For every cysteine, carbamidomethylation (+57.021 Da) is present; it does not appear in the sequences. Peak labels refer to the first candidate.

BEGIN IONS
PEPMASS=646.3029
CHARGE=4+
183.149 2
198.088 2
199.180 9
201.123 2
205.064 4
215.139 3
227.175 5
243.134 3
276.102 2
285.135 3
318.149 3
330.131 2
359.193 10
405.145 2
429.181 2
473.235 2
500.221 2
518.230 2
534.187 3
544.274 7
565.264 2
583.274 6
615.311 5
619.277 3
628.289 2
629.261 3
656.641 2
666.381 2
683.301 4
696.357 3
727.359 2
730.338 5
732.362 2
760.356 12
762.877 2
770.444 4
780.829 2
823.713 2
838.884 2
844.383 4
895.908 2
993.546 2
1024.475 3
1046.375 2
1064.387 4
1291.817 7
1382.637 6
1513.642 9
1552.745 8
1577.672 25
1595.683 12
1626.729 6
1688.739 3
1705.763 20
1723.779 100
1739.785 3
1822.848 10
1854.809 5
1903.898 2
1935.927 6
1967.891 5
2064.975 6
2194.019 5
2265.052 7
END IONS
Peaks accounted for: nothing assigned
First choice: no reliable match

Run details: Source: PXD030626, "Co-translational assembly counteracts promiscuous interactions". In terms of species, the sample is from Saccharomyces cerevisiae. Conditions of this sample: material: affinity pull-down eluate. The digestion used trypsin. Instrument for these spectra: Orbitrap Fusion Lumos. Fragment peaks have been charge-reduced to 1+ wherever their charge could be determined.